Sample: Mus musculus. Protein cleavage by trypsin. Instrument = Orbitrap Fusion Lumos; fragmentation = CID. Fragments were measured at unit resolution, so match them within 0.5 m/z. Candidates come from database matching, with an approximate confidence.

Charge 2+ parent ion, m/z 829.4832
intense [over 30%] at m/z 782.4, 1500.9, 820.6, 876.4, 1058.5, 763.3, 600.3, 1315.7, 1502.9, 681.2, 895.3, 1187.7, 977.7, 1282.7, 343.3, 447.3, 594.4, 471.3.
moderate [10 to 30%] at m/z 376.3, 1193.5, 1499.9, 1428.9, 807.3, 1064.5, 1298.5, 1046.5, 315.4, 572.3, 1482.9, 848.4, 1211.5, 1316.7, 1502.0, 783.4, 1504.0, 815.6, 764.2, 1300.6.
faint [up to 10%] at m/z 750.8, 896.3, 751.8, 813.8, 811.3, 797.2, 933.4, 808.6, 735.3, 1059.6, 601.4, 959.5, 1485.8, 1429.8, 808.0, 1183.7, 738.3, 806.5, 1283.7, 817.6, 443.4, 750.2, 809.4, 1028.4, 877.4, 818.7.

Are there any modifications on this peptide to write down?
Yes (a TMT 6/10/11-plex tag on the N-terminus and a TMT 6/10/11-plex tag on K10).

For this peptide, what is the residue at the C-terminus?
Lysine, written K.

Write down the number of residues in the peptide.
Length: 10 residues.

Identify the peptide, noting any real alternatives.
(tmt)-LQEYITSFAK(tmt)
Certainty: 99%
Alternatives: none in contention

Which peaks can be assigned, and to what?
315.4 -> a1, 343.3 -> b1, 376.3 -> y1, 443.4 -> a2, 447.3 -> y2, 471.3 -> b2, 572.3 -> a3, 594.4 -> y3, 600.3 -> b3, 601.4 -> b3 isotope, 681.2 -> y4, 735.3 -> a4, 763.3 -> b4, 764.2 -> b4 isotope, 782.4 -> y5, 783.4 -> y5 isotope, 820.6 -> p-18(2+), 848.4 -> a5, 876.4 -> b5, 895.3 -> y6, 896.3 -> y6 isotope, 959.5 -> b6-18, 977.7 -> b6, 1046.5 -> b7-18, 1058.5 -> y7, 1059.6 -> y7 isotope, 1064.5 -> b7, 1183.7 -> a8, 1187.7 -> y8, 1193.5 -> b8-18, 1211.5 -> b8, 1282.7 -> b9, 1283.7 -> b9 isotope, 1298.5 -> y9-17, 1315.7 -> y9, 1316.7 -> y9 isotope

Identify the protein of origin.
Flavin-containing monooxygenase 3 (Fmo3, P97501), residues 87 to 96.

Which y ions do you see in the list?
y1, y2, y3, y4, y5, y6, y7, y8 and y9.